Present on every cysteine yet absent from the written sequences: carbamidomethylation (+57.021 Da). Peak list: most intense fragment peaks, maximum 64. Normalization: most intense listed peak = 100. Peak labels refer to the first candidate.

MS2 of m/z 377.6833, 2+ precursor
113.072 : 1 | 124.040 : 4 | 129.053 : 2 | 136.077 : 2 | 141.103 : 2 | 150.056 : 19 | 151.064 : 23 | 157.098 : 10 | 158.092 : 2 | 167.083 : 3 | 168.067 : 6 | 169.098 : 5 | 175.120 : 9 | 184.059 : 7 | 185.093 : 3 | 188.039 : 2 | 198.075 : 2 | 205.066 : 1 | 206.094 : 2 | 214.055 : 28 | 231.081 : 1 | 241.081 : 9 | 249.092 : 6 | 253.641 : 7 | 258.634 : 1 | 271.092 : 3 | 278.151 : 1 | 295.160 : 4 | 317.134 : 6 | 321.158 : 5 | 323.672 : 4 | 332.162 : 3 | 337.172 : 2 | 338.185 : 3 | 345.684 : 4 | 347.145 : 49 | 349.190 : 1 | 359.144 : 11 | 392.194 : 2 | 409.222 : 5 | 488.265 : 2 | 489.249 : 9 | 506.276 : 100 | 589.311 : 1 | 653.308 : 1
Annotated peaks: Y immonium (136.077); int(PA-28) (141.103); y1-17 (158.092); int(PA) (169.098); y1 (175.120); b2-64 (185.093); b2-18 (231.081); b2 (249.092); y4^2 (253.641); y2-17 (321.158); int(PAY) (332.162); y2 (338.185); prec-64^2 (345.684); y3-17 (392.194); y3 (409.222); y4-18 (488.265); y4-17 (489.249); y4 (506.276); y5-64 (589.311); y5 (653.308)
Top candidate: TM(ox)PAYR [99%]
Modifications: oxidation on M2
Matched intensity: 46%
Cleavages seen: 5 of 5
Protein match: Cellular communication network factor 6 (CCN6, O95389)
Position in protein: 194-199
Species: Homo sapiens
Precursor neutral mass: 753.352 Da
Residues the ladder does not order: none

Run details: The sample material stems from Homo sapiens. Protease: trypsin. The fragmentation method was HCD.